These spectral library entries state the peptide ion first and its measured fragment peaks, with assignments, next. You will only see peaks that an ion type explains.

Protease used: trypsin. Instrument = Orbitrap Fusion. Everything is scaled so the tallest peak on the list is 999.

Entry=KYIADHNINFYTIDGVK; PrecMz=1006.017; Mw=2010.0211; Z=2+
peak_mz & relative abundance & ion \\
303.20 & 751 & y3 \\
418.23 & 356 & y4 \\
591.31 & 392 & b5 \\
740.86 & 176 & b12++ \\
795.39 & 267 & y14-NH3++ \\
932.98 & 186 & b16++ \\
941.96 & 292 & y16++ \\
942.48 & 346 & y8 \\
997.01 & 582 & prec-H2O++ \\
997.51 & 999 & prec-NH3++ \\
1283.66 & 404 & y11 \\
1379.65 & 255 & b11 \\
1420.71 & 460 & y12 \\
1708.83 & 273 & b14 \\
$$$$
How sure: high, 99%

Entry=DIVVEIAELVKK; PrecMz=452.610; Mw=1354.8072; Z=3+
peak_mz & relative abundance & ion \\
129.10 & 47 & y1-H2O \\
130.09 & 16 & y1-NH3 \\
147.11 & 32 & y1 \\
171.15 & 309 & VV-CO internal \\
199.14 & 169 & VV internal \\
201.12 & 999 & a2 \\
215.14 & 38 & EI-CO internal \\
228.17 & 19 & VK internal \\
229.12 & 278 & b2 \\
243.13 & 18 & EI internal \\
257.20 & 15 & y2-H2O \\
275.21 & 74 & y2 \\
314.17 & 54 & EIA internal \\
328.19 & 110 & b3 \\
342.20 & 19 & VEI internal \\
344.22 & 11 & y6++ \\
374.28 & 42 & y3 \\
400.77 & 23 & y7++ \\
413.24 & 34 & VEIA internal \\
427.26 & 23 & b4 \\
441.27 & 11 & IVVE internal \\
443.21 & 19 & EIAE internal \\
456.28 & 109 & y8-H2O++ \\
465.29 & 70 & y8++ \\
487.36 & 50 & y4 \\
514.82 & 135 & y9++ \\
538.29 & 16 & b5-H2O \\
556.30 & 31 & b5 \\
564.36 & 140 & y10++ \\
598.39 & 14 & y5-H2O \\
616.40 & 71 & y5 \\
687.44 & 223 & y6 \\
800.52 & 210 & y7 \\
911.55 & 44 & y8-H2O \\
929.56 & 366 & y8 \\
1028.63 & 35 & y9 \\
$$$$
How sure: high, 99%

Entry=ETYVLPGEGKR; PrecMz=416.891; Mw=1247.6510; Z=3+
peak_mz & relative abundance & ion \\
136.08 & 413 & immonium Y \\
155.08 & 18 & PG internal \\
175.12 & 116 & y1 \\
183.15 & 24 & LP-CO internal \\
185.16 & 108 & VL-CO internal \\
203.10 & 29 & a2 \\
211.14 & 18 & LP internal \\
213.09 & 47 & b2-H2O \\
213.16 & 26 & VL internal \\
235.14 & 187 & YV-CO internal \\
237.12 & 37 & TY-CO internal \\
263.14 & 110 & YV internal \\
265.12 & 27 & TY internal \\
273.65 & 22 & y5++ \\
313.17 & 27 & y6-H2O++ \\
322.18 & 999 & y6++ \\
360.24 & 61 & y3 \\
376.15 & 38 & b3-H2O \\
378.72 & 256 & y7++ \\
428.26 & 32 & y8++ \\
469.24 & 20 & PGEGK internal \\
475.22 & 18 & b4-H2O \\
489.28 & 40 & y4 \\
546.30 & 278 & y5 \\
643.35 & 543 & y6 \\
756.43 & 82 & y7 \\
$$$$
How sure: high, 99%

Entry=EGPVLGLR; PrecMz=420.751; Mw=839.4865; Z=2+
peak_mz & relative abundance & ion \\
102.05 & 26 & a1 \\
127.09 & 17 & GP-CO internal \\
143.12 & 18 & LG-CO internal \\
155.08 & 30 & GP internal \\
158.09 & 37 & y1-NH3 \\
159.08 & 19 & a2 \\
169.06 & 56 & b2-H2O \\
169.13 & 329 & PV-CO internal \\
171.11 & 13 & LG internal \\
175.12 & 165 & y1 \\
187.07 & 17 & b2 \\
197.13 & 87 & PV internal \\
254.15 & 21 & GPV internal \\
266.11 & 313 & b3-H2O \\
271.18 & 16 & y2-NH3 \\
288.20 & 34 & y2 \\
327.72 & 250 & y6++ \\
345.22 & 954 & y3 \\
356.23 & 10 & y7++ \\
365.18 & 169 & b4-H2O \\
441.28 & 37 & y4-NH3 \\
458.31 & 999 & y4 \\
478.27 & 13 & b5-H2O \\
557.38 & 232 & y5 \\
654.43 & 104 & y6 \\
711.45 & 33 & y7 \\
$$$$
How sure: high, 99%

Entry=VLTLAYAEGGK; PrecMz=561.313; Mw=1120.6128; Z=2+
peak_mz & relative abundance & ion \\
129.10 & 40 & y1-H2O \\
130.09 & 14 & y1-NH3 \\
136.08 & 35 & immonium Y \\
147.11 & 19 & y1 \\
185.16 & 837 & a2 \\
186.12 & 11 & y2-H2O \\
187.14 & 188 & LT-CO internal \\
197.13 & 36 & LT-H2O internal \\
204.13 & 29 & y2 \\
207.11 & 11 & AY-CO internal \\
213.16 & 441 & b2 \\
215.14 & 162 & LT internal \\
235.11 & 17 & AY internal \\
261.16 & 144 & y3 \\
268.16 & 18 & TLA-H2O internal \\
286.18 & 50 & TLA internal \\
296.20 & 163 & b3-H2O \\
314.21 & 200 & b3 \\
372.19 & 30 & y4-H2O \\
390.20 & 112 & y4 \\
399.26 & 27 & LTLA internal \\
409.28 & 60 & b4-H2O \\
427.29 & 12 & b4 \\
446.23 & 76 & y9-H2O++ \\
449.24 & 12 & TLAY internal \\
455.24 & 15 & y9++ \\
461.24 & 187 & y5 \\
480.32 & 36 & b5-H2O \\
498.32 & 12 & b5 \\
502.77 & 158 & y10-H2O++ \\
552.31 & 182 & prec-H2O++ \\
606.29 & 19 & y6-H2O \\
624.30 & 434 & y6 \\
695.33 & 757 & y7 \\
808.42 & 335 & y8 \\
891.45 & 34 & y9-H2O \\
909.46 & 999 & y9 \\
1004.53 & 15 & y10-H2O \\
1022.55 & 76 & y10 \\
$$$$
How sure: high, 99%